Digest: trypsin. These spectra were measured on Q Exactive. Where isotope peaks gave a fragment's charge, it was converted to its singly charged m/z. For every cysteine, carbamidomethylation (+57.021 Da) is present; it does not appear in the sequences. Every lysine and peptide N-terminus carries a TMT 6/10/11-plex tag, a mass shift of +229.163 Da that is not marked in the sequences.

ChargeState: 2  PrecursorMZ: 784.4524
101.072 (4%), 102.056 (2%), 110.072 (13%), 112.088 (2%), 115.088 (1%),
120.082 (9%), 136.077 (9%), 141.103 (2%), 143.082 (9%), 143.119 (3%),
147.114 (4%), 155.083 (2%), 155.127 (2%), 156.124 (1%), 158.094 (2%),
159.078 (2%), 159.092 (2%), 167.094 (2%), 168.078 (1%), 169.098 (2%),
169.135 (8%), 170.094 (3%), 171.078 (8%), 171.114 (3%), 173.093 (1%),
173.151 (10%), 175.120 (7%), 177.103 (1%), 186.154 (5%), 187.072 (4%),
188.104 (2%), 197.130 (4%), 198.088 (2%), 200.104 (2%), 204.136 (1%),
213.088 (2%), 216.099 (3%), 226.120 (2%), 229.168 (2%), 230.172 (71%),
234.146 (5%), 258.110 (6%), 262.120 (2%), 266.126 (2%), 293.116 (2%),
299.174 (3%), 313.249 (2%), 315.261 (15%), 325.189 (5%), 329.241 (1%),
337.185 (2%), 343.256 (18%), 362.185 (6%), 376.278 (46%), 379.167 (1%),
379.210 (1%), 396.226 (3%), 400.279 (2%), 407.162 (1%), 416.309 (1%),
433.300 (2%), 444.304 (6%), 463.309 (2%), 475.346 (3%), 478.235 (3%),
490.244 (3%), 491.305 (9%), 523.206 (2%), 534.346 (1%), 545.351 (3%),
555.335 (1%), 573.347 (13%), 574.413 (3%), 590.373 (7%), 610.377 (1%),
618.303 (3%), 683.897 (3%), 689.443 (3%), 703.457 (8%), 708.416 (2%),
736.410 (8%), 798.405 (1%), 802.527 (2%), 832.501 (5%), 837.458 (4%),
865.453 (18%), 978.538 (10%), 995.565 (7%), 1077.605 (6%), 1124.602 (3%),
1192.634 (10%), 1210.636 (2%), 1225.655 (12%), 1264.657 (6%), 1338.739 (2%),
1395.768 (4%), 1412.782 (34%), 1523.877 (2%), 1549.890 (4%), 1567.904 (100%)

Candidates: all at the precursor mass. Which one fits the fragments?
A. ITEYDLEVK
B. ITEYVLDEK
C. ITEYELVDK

C, peptide ITEYELVDK. b and y ion matches: 11 for A, 10 for B and 16 for C.

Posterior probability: 99%
Peak annotations: y1 (376.278), y2 (491.305), y3 (590.373), y4 (703.457), y5 (832.501), y6 (995.565), y7 (1124.602), y8 (1225.655), b1 (343.256), b2 (444.304), b3 (573.347), b4 (736.410), b5 (865.453), b6 (978.538), b7 (1077.605), b8 (1192.634), b3-18 (555.335), a1 (315.261), a2 (416.309), a3 (545.351), a4 (708.416), a5 (837.458), parent (1567.904), internal TEYE (523.206), imm. E (102.056), imm. Y (136.077), whole tag (230.172)